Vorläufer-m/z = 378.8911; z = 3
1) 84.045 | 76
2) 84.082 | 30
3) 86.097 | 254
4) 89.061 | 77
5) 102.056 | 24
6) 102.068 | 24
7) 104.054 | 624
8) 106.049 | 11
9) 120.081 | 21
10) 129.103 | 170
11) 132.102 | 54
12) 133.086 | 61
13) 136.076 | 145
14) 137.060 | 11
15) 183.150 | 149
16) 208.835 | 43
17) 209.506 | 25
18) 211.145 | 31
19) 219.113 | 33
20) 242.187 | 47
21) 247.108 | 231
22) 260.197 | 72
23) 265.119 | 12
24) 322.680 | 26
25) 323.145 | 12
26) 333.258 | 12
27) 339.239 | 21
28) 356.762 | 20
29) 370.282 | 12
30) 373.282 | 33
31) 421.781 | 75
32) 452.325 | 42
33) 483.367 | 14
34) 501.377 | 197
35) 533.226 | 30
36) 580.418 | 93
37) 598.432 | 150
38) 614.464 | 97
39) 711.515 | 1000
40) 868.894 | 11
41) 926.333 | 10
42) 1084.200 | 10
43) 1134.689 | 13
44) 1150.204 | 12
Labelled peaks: 132.102 -> y1 | 260.197 -> y2 | 373.282 -> y3 | 501.377 -> y4 | 614.464 -> y5 | 711.515 -> y6 | 421.781 -> y7++ | 242.187 -> y2-H2O | 483.367 -> y4-H2O | 102.056 -> a1 | 265.119 -> a2 | 183.150 -> internal-PI-CO | 211.145 -> internal-PI | 339.239 -> internal-PIK | 370.282 -> internal-KLK | 452.325 -> internal-PIKL | 580.418 -> internal-PIKLK | 84.045 -> E-H2O immonium | 84.082 -> K-NH3 immonium | 86.097 -> L/I immonium | 104.054 -> M immonium | 136.076 -> Y immonium
Call: EYMPIKLKI
ID confidence: 99%
Mods: none; Calculated mass: 1133.6519 Da; Precursor mass error: -0.3 ppm; Bonds covered: 7 of 8; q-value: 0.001; Taxon: Homo sapiens; Measured neutral mass: 1133.651 Da; Residues the ladder does not order: E1-Y2

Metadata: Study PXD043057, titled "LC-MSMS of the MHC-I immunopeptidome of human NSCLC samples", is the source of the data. Sample: Homo sapiens. Sample details: material: lung tumor tissue; clinical group: non-small cell lung carcinoma; extract: MHC class I immunoprecipitation (W6/32), eluted peptides. Keep in mind that nobody digested this sample with a protease before measuring it. Instrument = orbitrap.